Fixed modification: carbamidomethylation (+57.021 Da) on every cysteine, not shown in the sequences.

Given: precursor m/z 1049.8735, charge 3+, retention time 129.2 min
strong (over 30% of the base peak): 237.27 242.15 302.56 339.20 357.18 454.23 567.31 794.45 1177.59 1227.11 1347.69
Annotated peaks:
b(3) 242.15
PLQ internal 339.20
b(4) 357.18
b(5) 454.23
b(6) 567.31
b(8) 794.45
y(22)^2+ 1177.59
y(23)^2+ 1227.11
y(25)^2+ 1347.69
Suggested sequence: AGIDPLQVEIDEVILGAANQAGEDNRNVAR (0.60)

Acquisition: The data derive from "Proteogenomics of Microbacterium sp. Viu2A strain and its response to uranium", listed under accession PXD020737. The sample under study is from Microbacterium sp. Digested with trypsin. What were the spectra measured on? Q Exactive HF.